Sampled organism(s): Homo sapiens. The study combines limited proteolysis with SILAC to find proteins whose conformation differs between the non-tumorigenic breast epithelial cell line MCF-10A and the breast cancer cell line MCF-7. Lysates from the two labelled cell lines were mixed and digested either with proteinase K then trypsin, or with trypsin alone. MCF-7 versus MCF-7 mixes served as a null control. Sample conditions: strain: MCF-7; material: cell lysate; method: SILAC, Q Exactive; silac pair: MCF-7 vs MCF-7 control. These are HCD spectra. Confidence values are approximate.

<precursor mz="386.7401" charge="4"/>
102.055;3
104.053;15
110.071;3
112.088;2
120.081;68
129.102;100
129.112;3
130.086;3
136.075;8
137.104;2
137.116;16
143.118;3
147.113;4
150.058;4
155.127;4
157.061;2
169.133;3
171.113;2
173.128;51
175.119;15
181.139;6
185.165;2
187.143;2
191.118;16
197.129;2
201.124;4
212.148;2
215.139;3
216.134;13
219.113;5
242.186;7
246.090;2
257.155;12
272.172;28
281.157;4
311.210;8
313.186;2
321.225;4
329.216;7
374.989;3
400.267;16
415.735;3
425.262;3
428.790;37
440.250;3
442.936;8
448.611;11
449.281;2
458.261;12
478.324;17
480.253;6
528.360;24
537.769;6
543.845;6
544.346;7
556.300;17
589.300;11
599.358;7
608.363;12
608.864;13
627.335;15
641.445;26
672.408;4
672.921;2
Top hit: SLKEMVSKLKKPR [high]
PTMs: none; Molecular formula: C68H126N20O18S; Precursor mass error: +2.1 ppm; Explained intensity: 51%; Taxon: Homo sapiens; Measured neutral mass: 1542.931 Da
Ions assigned:
102.055;3 = immonium E
104.053;15 = immonium M
110.071;3 = unknown
112.088;2 = immonium R-NH3
120.081;68 = unknown
129.102;100 = unknown
129.112;3 = immonium R
130.086;3 = unknown
136.075;8 = unknown
137.104;2 = unknown
137.116;16 = unknown
143.118;3 = unknown
147.113;4 = unknown
150.058;4 = unknown
155.127;4 = unknown
157.061;2 = unknown
169.133;3 = unknown
171.113;2 = unknown
173.128;51 = a_2
175.119;15 = y_1
181.139;6 = unknown
185.165;2 = unknown
187.143;2 = unknown
191.118;16 = unknown
197.129;2 = unknown
201.124;4 = b_2
212.148;2 = unknown
215.139;3 = unknown
216.134;13 = int(SK)
219.113;5 = unknown
242.186;7 = int(LK)
246.090;2 = unknown
257.155;12 = unknown
272.172;28 = y_2
281.157;4 = unknown
311.210;8 = b_3-H2O
313.186;2 = unknown
321.225;4 = y_5++
329.216;7 = b_3
374.989;3 = unknown
400.267;16 = y_3
415.735;3 = unknown
425.262;3 = unknown
428.790;37 = y_7++
440.250;3 = b_4-H2O
442.936;8 = unknown
448.611;11 = y_11+++
449.281;2 = unknown
458.261;12 = b_4
478.324;17 = y_8++
480.253;6 = unknown
528.360;24 = y_4
537.769;6 = unknown
543.845;6 = y_9++
544.346;7 = y_9++ M+1
556.300;17 = unknown
589.300;11 = b_5
599.358;7 = y_10-H2O++
608.363;12 = y_10++
608.864;13 = y_10++ M+1
627.335;15 = unknown
641.445;26 = y_5
672.408;4 = y_11++
672.921;2 = unknown